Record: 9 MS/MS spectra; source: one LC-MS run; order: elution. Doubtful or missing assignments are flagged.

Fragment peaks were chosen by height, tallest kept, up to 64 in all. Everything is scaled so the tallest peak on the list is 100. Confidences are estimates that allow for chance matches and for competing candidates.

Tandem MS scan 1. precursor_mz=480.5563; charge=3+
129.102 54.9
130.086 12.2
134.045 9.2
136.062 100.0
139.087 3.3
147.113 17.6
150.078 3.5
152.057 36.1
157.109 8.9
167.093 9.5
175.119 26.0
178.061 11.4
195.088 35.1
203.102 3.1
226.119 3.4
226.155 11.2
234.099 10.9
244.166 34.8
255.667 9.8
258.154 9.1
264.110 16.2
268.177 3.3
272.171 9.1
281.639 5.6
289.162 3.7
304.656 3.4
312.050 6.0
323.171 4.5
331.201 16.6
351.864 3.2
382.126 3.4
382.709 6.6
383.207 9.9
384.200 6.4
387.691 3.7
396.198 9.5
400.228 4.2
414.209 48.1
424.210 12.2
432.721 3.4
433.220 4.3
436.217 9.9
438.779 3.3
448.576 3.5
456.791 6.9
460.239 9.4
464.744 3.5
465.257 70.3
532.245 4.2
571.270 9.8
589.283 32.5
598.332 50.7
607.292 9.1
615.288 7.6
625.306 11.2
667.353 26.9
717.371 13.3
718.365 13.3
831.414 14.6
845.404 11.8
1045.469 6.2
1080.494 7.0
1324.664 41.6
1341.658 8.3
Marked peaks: y1 +K 147.113 | y2 +P 244.166 | y3 +S 331.201 | y4 +E 460.239 | y5 +E 589.283 | y6 +K 717.371 | y7 +N 831.414 | y8(2+) +P 464.744 | b2 +RT 258.154 | y1-18 129.102 | y1-17 130.086 | y2-18 226.155 | y5-18 571.270 | b4-98 414.209 | b6-98 625.306
Top candidate: RTSS[Phospho]PNKEESPK [65%]; or RTS[Phospho]SPNKEESPK [30%]
Too few site-determining ions to place the modification firmly.
From protein: Poly(A) polymerase alpha (Papola, Q61183); Protein's organism: Mus musculus; Precursor neutral mass: 1438.647 Da

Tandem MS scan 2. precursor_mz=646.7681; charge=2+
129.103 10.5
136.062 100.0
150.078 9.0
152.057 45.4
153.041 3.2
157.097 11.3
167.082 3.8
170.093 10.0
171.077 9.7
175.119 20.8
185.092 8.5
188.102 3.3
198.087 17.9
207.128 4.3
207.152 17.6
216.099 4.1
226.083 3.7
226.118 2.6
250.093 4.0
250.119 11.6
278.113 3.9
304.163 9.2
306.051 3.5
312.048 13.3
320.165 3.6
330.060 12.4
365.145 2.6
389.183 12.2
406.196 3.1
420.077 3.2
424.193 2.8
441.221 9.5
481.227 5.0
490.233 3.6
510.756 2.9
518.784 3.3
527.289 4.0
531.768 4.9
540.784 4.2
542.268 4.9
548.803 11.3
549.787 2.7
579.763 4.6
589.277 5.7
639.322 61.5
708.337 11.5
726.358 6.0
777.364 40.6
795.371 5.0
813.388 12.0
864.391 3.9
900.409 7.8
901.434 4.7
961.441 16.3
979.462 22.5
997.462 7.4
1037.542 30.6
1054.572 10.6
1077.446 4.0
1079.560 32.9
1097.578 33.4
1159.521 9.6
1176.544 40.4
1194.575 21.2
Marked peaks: y1 +R 175.119 | y2 +E 304.163 | y3 +H 441.221 | y4 +T 542.268 | y5 +P 639.322 | y5(2+) 320.165 | y6 +S 726.358 | y7 +S 813.388 | y8 +S 900.409 | y9 +P 997.462 | y3-17 424.193 | y6-18 708.337 | y7-18 795.371 | y9-18 979.462 | y9-18(2+) 490.233 | b2-98 198.087
Top candidate: QS[Phospho]PSSSPTHER [55%]; or QSPS[Phospho]SSPTHER [40%]
Too few site-determining ions to place the modification firmly.
From protein: Choline-phosphate cytidylyltransferase A (Pcyt1a, P49586); Protein's organism: Mus musculus; Precursor neutral mass: 1291.522 Da

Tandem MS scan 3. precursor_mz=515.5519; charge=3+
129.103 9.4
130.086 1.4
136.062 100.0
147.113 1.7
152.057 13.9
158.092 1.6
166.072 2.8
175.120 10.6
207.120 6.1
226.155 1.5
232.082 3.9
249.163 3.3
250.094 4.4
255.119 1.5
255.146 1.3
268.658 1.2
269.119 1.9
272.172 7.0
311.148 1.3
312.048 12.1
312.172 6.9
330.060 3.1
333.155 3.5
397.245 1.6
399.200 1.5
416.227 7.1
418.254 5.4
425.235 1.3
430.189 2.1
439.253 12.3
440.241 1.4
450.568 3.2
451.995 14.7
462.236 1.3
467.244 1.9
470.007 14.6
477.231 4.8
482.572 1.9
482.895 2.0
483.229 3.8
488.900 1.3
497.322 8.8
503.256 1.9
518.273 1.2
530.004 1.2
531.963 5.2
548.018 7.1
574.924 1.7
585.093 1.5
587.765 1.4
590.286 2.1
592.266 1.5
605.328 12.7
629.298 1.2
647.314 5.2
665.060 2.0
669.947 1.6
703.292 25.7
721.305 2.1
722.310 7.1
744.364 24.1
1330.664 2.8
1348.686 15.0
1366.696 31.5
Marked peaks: y1 +R 175.120 | y4 +PSG 416.227 | y5 +S 503.256 | y6 +S 590.286 | y7 +G 647.314 | y8 +P 744.364 | b4(2+) 269.119 | y1-17 158.092 | y4-17 399.200 | y7-18 629.298 | b4-98 439.253 | b5-98(2+) 268.658 | prec-98(3+) 482.895
Top candidate: GRRS[Phospho]PS[Phospho]PGSSPSGR [98%]
Elemental formula: C54H95N23O26P2; Cleavages seen: 7 of 13; From protein: Mitogen-activated protein kinase kinase kinase 1 (Map3k1, P53349); Protein's organism: Mus musculus; Precursor neutral mass: 1543.634 Da; Order not fixed by the main ion series: G1-S4, P5-S6, P11-G13

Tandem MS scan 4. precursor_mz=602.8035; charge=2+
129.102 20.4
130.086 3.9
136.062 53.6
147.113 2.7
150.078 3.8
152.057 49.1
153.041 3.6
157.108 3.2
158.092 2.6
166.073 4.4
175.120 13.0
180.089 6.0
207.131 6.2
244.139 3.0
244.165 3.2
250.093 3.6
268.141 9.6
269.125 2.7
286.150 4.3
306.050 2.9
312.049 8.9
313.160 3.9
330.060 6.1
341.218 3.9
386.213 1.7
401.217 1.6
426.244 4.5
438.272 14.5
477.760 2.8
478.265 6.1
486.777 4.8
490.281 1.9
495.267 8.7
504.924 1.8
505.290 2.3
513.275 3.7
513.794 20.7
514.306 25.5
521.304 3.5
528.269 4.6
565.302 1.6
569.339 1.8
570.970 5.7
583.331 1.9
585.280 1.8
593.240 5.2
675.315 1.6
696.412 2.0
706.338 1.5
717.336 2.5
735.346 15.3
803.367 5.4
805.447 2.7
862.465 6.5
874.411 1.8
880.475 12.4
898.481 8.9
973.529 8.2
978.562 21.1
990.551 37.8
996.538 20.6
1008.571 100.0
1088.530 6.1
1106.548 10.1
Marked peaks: y1 +K 147.113 | y2 +P 244.165 | y3 +P 341.218 | y4 +P 438.272 | y7 +PS[Phospho]T 803.367 | y8 +A 874.411 | y1-18 129.102 | y1-17 130.086 | y5-18 521.304
Top candidate: TTKAPS[Phospho]TPPPK [40%]; or TTKAPST[Phospho]PPPK [40%]; or T[Phospho]TKAPSTPPPK [5%]
Too few site-determining ions to place the modification firmly.
From protein: Splicing factor, arginine/serine-rich 19 (Scaf1, Q5U4C3); Protein's organism: Mus musculus; Precursor neutral mass: 1203.592 Da

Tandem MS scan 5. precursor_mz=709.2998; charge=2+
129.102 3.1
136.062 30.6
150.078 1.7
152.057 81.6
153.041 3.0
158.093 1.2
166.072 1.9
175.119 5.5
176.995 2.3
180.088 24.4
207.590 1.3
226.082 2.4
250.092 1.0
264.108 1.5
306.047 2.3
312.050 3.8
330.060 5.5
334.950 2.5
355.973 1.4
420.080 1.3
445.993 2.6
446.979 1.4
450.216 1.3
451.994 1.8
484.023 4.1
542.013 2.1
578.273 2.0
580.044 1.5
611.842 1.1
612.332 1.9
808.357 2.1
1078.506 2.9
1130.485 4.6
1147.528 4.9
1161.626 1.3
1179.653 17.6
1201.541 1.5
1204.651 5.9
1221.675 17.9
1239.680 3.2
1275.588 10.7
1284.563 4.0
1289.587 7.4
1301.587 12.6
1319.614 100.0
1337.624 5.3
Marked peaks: y1 +R 175.119 | y4 +GMS 450.216 | y5 +Q 578.273 | y7 +TE 808.357 | y10 +GGR 1078.506 | y1-17 158.093 | y11-98 1147.528
Top candidate: TAS[Phospho]GGRTEQGMSR [60%]; or T[Phospho]ASGGRTEQGMSR [30%]
Too few site-determining ions to place the modification firmly.
From protein: Serine/threonine-protein kinase TAO1 (Taok1, Q5F2E8); Protein's organism: Mus musculus; Precursor neutral mass: 1416.585 Da

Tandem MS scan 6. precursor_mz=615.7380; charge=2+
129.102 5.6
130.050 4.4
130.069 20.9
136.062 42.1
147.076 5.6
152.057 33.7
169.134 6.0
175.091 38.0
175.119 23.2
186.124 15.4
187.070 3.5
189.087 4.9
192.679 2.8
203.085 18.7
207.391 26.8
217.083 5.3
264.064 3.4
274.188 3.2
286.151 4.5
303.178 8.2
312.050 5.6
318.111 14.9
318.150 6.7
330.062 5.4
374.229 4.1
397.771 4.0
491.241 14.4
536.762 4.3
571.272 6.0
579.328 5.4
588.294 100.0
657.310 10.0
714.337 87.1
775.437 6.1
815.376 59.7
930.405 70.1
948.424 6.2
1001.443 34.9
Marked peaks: y1 +R 175.119 | y2 +Q 303.178 | y4 +GM 491.241 | y5 +P 588.294 | b2 +MA 203.085 | b3 +D 318.111 | y2-17 286.151 | y5-17 571.272 | y6-98 657.310 | y7-98 714.337 | y8-98 815.376 | y9-98 930.405 | y10-98 1001.443 | a2 175.091 | AD internal 187.070 | DT-28 internal 189.087 | DT internal 217.083
Top candidate: MADTGS[Phospho]PGMQR [99%]
Elemental formula: C44H76N15O20PS2; Cleavages seen: 6 of 10; From protein: Kinesin-like protein KIF1B (Kif1b, Q60575); Protein's organism: Mus musculus; Precursor neutral mass: 1229.461 Da; Order not fixed by the main ion series: M1-A2, T4-S6, G8-M9

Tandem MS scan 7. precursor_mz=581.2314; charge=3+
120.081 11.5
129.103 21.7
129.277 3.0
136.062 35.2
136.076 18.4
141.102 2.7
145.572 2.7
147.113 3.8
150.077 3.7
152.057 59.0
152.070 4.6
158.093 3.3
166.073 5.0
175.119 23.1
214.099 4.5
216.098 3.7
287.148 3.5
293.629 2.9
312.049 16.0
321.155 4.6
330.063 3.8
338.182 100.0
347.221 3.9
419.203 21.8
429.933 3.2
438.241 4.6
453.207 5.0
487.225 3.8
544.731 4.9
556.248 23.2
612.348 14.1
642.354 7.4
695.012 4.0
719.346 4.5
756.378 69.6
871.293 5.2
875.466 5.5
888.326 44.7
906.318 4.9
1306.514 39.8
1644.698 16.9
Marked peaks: y1 +R 175.119 | y2 +Y 338.182 | y3 +D 453.207 | y5 +FR 756.378 | y8(2+) +C[Carbamidomethyl]GD 544.731 | y1-17 158.093 | y2-17 321.155 | b5-98 556.248 | b8-98 888.326 | b11-98 1306.514 | SQ internal 216.098 | DFR internal 419.203 | immonium F 120.081 | immonium Y 136.076
Top candidate: RSQS[Phospho]DC[Carbamidomethyl]GDFRDYR [55%]; or RS[Phospho]QSDC[Carbamidomethyl]GDFRDYR [45%]
Too few site-determining ions to place the modification firmly.
From protein: CapZ-interacting protein (Rcsd1, Q3UZA1); Protein's organism: Mus musculus; Precursor neutral mass: 1740.672 Da

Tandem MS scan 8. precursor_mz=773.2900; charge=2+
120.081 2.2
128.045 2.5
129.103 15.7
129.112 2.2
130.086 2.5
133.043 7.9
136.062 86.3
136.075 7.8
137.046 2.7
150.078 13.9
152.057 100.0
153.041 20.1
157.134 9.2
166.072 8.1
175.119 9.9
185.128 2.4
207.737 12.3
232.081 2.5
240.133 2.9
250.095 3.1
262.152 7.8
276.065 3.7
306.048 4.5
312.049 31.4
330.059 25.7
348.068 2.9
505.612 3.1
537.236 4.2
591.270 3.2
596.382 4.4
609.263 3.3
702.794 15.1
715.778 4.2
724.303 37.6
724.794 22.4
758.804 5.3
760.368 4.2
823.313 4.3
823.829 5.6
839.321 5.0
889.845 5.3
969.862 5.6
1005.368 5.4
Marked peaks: y1 +R 175.119 | y2 +S 262.152 | y5 +SME 609.263 | y6 +D 724.303 | y7 +D 839.321 | a1 129.112 | immonium Y 136.075
Top candidate: RGYS[Phospho]YDDSMESR [45%]; or RGY[Phospho]SYDDSMESR [30%]; or RGYSY[Phospho]DDSMESR [10%]
Too few site-determining ions to place the modification firmly.
Precursor neutral mass: 1544.565 Da

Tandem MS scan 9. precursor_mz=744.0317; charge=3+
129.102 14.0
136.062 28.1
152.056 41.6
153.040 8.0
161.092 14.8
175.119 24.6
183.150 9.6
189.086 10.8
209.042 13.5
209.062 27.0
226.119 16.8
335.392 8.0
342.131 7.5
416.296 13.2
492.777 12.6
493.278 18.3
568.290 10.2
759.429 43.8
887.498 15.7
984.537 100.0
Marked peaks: y1 +R 175.119 | y3 +IK 416.296 | y6 +LDD 759.429 | y7 +Q 887.498 | y8 +P 984.537 | y8(2+) 492.777 | b2 +TS 189.086 | a2 161.092 | PQ internal 226.119
Top candidate: TSPLKDNPS[Phospho]PEPQLDDIKR [80%]; or TS[Phospho]PLKDNPSPEPQLDDIKR [5%]
Too few site-determining ions to place the modification firmly.
From protein: ELL-associated factor 1 (Eaf1, Q9D4C5); Protein's organism: Mus musculus; Precursor neutral mass: 2229.073 Da

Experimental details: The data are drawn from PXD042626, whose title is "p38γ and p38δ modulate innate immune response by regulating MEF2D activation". The specimen is from Mus musculus. The study asks which substrates the alternative p38 kinases p38γ and p38δ phosphorylate in LPS-stimulated macrophages, using mice expressing kinase-inactive p38γ and lacking p38δ (KIKO), double knockout mice and wild type. Peritoneal macrophages, unstimulated or LPS-stimulated, were compared by phosphoproteomics in triplicate. Proteins were cut into peptides with trypsin. The peptides were measured on Q Exactive HF.